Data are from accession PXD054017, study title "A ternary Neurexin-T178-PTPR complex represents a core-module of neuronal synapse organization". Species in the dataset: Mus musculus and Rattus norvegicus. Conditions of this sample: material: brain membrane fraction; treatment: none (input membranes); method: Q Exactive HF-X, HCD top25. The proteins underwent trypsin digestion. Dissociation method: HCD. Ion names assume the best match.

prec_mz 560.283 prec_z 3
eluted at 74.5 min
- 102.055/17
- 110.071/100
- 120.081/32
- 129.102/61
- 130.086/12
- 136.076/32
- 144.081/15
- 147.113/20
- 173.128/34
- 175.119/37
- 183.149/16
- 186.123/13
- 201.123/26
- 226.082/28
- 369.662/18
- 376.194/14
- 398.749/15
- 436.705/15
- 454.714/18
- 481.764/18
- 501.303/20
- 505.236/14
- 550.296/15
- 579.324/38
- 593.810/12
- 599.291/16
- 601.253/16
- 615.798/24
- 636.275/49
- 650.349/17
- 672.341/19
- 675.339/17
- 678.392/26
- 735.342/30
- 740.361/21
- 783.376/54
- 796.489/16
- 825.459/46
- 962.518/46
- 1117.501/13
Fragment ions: 175.12 y1, 579.32 y5, 678.39 y6, 825.46 y7, 962.52 y8, 481.76 y8++, 550.30 y9++, 593.81 y10++, 675.34 y11++, 783.38 y13++, 201.12 b2, 173.13 a2, 102.06 imm(E), 110.07 imm(H), 120.08 imm(F), 136.08 imm(Y)
Match: LSEYSHHFVSAFVR - secure
Molecular formula: C78H111N21O21 | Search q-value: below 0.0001 | Neutral mass: 1677.827 Da | Order not shown by the fragments: S10-V13
Probably mixed in: KSLDKDPLLLSGTHVMEGSGR (4+, m/z 560.80): 376.19 y4, 505.24 y5, 636.28 y6, 735.34 y7, 1117.50 y11